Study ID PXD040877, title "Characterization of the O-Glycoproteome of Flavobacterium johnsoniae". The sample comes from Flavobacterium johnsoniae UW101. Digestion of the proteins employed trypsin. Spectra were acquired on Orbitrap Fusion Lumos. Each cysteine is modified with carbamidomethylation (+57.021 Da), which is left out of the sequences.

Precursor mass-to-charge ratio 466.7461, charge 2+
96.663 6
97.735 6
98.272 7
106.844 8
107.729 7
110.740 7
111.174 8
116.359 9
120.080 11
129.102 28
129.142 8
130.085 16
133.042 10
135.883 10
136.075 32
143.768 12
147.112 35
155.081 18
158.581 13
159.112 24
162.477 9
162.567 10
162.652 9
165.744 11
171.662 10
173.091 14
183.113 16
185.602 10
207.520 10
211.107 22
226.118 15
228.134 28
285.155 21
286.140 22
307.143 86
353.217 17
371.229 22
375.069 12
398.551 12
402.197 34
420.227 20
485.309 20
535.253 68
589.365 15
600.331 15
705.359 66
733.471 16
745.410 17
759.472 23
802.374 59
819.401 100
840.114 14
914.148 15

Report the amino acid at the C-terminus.
K, that is, lysine.

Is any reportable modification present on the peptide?
The answer is no.

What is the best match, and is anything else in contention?
1. INGLDLCK (confidence 99%)

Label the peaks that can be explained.
y7 (819.40), y2 (307.14), y4 (535.25), y6 (705.36), y7-NH3 (802.37), y1 (147.11), b2 (228.13), y1-H2O (129.10), int(GLD) (286.14), b2-NH3 (211.11), b3 (285.16), y3 (420.23), y1-NH3 (130.09), imm C(cam) (133.04)

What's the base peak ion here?
The peak at m/z 819.401 belongs to y7, i.e. the last 7 residues (NGLDLCK), charge 1+.

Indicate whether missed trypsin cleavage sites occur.
Count: 0.